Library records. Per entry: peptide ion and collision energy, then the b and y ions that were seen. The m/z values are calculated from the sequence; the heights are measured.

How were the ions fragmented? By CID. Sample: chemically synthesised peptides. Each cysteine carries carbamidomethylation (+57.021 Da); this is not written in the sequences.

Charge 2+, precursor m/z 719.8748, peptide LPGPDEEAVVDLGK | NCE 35
663.333[9999] <y13^2>
1122.531[2400] <b11>
1228.606[2099] <y12>
317.218[1500] <y3>
959.504[1100] <y9>
531.314[1000] <y5>
701.419[1000] <y7>
432.245[900] <y4>
830.462[900] <y8>
614.806[800] <y12^2>
908.436[800] <b9>
586.296[700] <y11^2>
630.382[600] <y6>
1007.504[600] <b10>
1171.584[600] <y11>
480.245[400] <b5>
1235.615[400] <b12>
1074.531[300] <y10>
609.288[200] <b6>
809.368[200] <b8>
1292.637[200] <b13>
738.330[100] <b7>
1325.658[100] <y13>

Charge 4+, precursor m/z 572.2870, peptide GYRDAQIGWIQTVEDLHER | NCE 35
741.870[9999] <y12^2>
713.360[5400] <y11^2>
620.320[4899] <y10^2>
563.778[4199] <y9^2>
798.374[3000] <y6>
402.704[1999] <b7^2>
691.316[1800] <b6>
532.611[1600] <y13^3>
499.749[1400] <y8^2>
431.214[1300] <b8^2>
494.916[1300] <y12^3>
475.909[1200] <y11^3>
524.254[1200] <b9^2>
413.882[900] <y10^3>
804.400[900] <b7>
554.305[700] <y4>
346.162[600] <b6^2>
861.421[600] <b8>
563.257[400] <b5>
449.225[300] <y7^2>
644.825[300] <b11^2>
669.331[300] <y5>
743.706[300] <y18^3>
862.442[300] <y14^2>
1047.501[300] <b9>
277.656[200] <y4^2>
376.188[200] <y9^3>
377.193[200] <b3>
492.220[200] <b4>
580.796[200] <b10^2>
695.349[200] <b12^2>
704.676[200] <b18^3>
399.691[100] <y6^2>
441.220[100] <y3>
598.976[100] <y15^3>
689.352[100] <y17^3>
744.883[100] <b13^2>
998.490[100] <y8>

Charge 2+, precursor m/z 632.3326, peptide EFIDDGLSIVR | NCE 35
474.303[9999] <y4>
587.388[8568] <y5>
874.463[7143] <y8>
644.409[5712] <y6>
759.436[5478] <y7>
790.362[4284] <b7>
620.256[2856] <b5>
387.271[2380] <y3>
274.187[2142] <y2>
505.229[2142] <b4>
1089.546[1428] <b10>
390.202[1190] <b3>
567.811[1190] <y10^2>
877.394[1190] <b8>
990.478[952] <b9>
677.278[476] <b6>
494.277[238] <y9^2>

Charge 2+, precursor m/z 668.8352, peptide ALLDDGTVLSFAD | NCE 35
651.335[9999] <y6>
898.488[4817] <b9>
552.266[4697] <y5>
439.182[3735] <y4>
785.404[3373] <b8>
686.336[1325] <b7>
985.520[1325] <b10>
1132.589[1325] <b11>
528.266[964] <b5>
585.288[843] <b6>
809.404[843] <y8>
352.150[723] <y3>
1039.458[602] <y10>
205.082[482] <y2>
413.239[482] <b4>
924.431[482] <y9>
1203.626[361] <b12>
298.213[241] <b3>
752.383[241] <y7>

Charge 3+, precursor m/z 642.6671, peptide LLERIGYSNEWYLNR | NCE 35
565.309[9999] <y4>
588.306[7402] <b10^2>
751.389[6498] <y5>
850.413[5297] <y13^2>
402.246[4899] <y3>
681.346[4799] <b11^2>
762.878[3000] <b12^2>
682.425[2099] <b6>
625.403[1999] <b5>
845.488[1500] <b7>
289.162[1300] <y2>
622.788[1300] <y9^2>
819.420[1300] <b13^2>
1175.605[1300] <b10>
376.198[1200] <y5^2>
880.431[1000] <y6>
541.257[800] <y8^2>
906.955[800] <y14^2>
932.520[800] <b8>
512.319[700] <b4>
523.785[600] <b9^2>
227.175[500] <b2>
497.741[500] <y7^2>
785.892[500] <y12^2>
876.441[500] <b14^2>
1046.563[500] <b9>
466.764[400] <b8^2>
707.841[400] <y11^2>
994.474[400] <y7>
283.158[300] <y4^2>
423.248[300] <b7^2>
1081.506[300] <y8>
356.218[200] <b3>
440.719[200] <y6^2>
341.716[100] <b6^2>
1361.685[100] <b11>

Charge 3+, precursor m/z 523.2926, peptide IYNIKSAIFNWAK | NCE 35
646.362[9999] <y11^2>
727.893[3798] <y12^2>
665.341[1899] <y5>
277.155[900] <b2>
504.282[600] <b4>
790.446[600] <b7>
333.174[400] <y5^2>
589.340[400] <y10^2>
778.425[400] <y6>
389.716[300] <y6^2>
391.198[300] <b3>
452.269[300] <b8^2>
719.409[300] <b6>
903.530[300] <b8>
395.727[200] <b7^2>
404.229[200] <y3>
425.235[200] <y7^2>
518.272[200] <y4>
532.798[200] <y9^2>
936.494[200] <y8>
468.751[100] <y8^2>
675.864[100] <b11^2>

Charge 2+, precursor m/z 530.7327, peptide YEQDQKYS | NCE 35
478.211[9999] <b7^2>
768.352[7402] <y6>
293.113[4934] <b2>
792.352[4025] <b6>
640.294[3247] <y5>
269.113[2077] <y2>
397.208[2077] <y3>
955.416[1817] <b7>
664.257[1299] <b5>
421.172[1169] <b3>
384.680[1039] <y6^2>
897.395[390] <y7>
449.201[260] <y7^2>
525.267[130] <y4>
536.199[130] <b4>

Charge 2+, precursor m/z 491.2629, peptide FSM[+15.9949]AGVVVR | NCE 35
529.346[9999] <y5>
374.213[9901] <y7^2>
600.383[9301] <y6>
373.256[5400] <y3>
747.418[4899] <y7>
453.180[4399] <b4>
417.729[3501] <y8^2>
382.143[2600] <b3>
175.119[2099] <y1>
274.187[2099] <y2>
235.108[1999] <b2>
472.324[1899] <y4>
807.407[1800] <b8>
609.270[1700] <b6>
834.450[1200] <y8>
708.339[800] <b7>
510.202[600] <b5>

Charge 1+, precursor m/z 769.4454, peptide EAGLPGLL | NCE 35
399.260[9999] <y4>
638.351[4199] <b7>
569.366[400] <y6>
525.267[300] <b6>
245.186[200] <y2>
468.245[200] <b5>
512.344[200] <y5>

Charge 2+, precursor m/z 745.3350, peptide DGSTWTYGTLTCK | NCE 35
943.455[9999] <y8>
679.344[8398] <y6>
842.408[6498] <y7>
1129.535[4599] <y9>
408.191[2900] <y3>
615.795[1999] <y10^2>
521.275[1700] <y4>
622.323[1700] <y5>
648.262[1700] <b6>
811.326[1700] <b7>
547.215[1400] <b5>
1082.479[1200] <b10>
687.822[1100] <y12^2>
307.143[900] <y2>
1230.582[900] <y10>
659.311[800] <y11^2>
1183.527[800] <b11>
1343.557[700] <b12>
565.271[600] <y9^2>
868.347[500] <b8>
969.395[500] <b9>
361.135[400] <b4>
472.231[400] <y8^2>
260.088[200] <b3>
340.176[200] <y6^2>

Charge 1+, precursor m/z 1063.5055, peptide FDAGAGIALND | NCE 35
816.425[9999] <b9>
703.341[6601] <b8>
930.468[6298] <b10>
632.304[5800] <b7>
801.410[2300] <y9>
730.373[1999] <y8>
602.314[1400] <y6>
673.352[700] <y7>
545.293[500] <y5>
519.220[400] <b6>
432.209[300] <y4>
462.198[200] <b5>
361.172[100] <y3>

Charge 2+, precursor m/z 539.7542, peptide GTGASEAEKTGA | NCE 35
792.373[9999] <y8>
576.299[8066] <y6>
505.262[7582] <y5>
466.720[5483] <b10^2>
495.230[5161] <b11^2>
376.219[4838] <y4>
705.341[4677] <y7>
932.432[4677] <b10>
460.720[4033] <y10^2>
503.210[3872] <b6>
831.384[3708] <b9>
511.243[3386] <y11^2>
703.289[3225] <b8>
287.135[2741] <b4>
396.690[1774] <y8^2>
248.124[1451] <y3>
374.167[1451] <b5>
574.247[1451] <b7>
920.432[1451] <y10>
416.196[1290] <b9^2>
216.098[484] <b3>
432.209[484] <y9^2>
863.411[484] <y9>
159.076[323] <b2>

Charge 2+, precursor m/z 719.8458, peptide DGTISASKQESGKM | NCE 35
662.332[9999] <y13^2>
1052.504[6801] <y10>
894.435[3899] <y8>
965.472[3200] <y9>
1017.485[3000] <b10>
583.298[2199] <y11^2>
526.756[2099] <y10^2>
422.207[1600] <y4>
645.320[1600] <b13^2>
807.403[1400] <y7>
274.103[1200] <b3>
509.246[1200] <b10^2>
679.308[1200] <y6>
1161.538[1200] <b12>
888.442[1100] <b9>
1104.517[1100] <b11>
551.249[800] <y5>
633.822[800] <y12^2>
1165.588[600] <y11>
335.175[500] <y3>
278.153[400] <y2>
483.240[400] <y9^2>
632.289[400] <b7>
387.187[300] <b4>
474.219[300] <b5>
545.257[300] <b6>
760.384[300] <b8>
447.721[200] <y8^2>
552.762[200] <b11^2>
581.273[200] <b12^2>
1289.633[200] <b13>
404.205[100] <y7^2>

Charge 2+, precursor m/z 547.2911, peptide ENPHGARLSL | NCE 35
425.748[9999] <y8^2>
616.378[4099] <y6>
481.744[2600] <b9^2>
850.489[2099] <y8>
377.222[1899] <y7^2>
488.319[1500] <y4>
482.770[1000] <y9^2>
753.437[1000] <y7>
478.204[800] <b4>
559.356[700] <y5>
244.093[600] <b2>
438.228[400] <b8^2>
535.226[200] <b5>
606.263[200] <b6>
762.364[200] <b7>
964.532[200] <y9>
219.134[100] <y2>
875.448[100] <b8>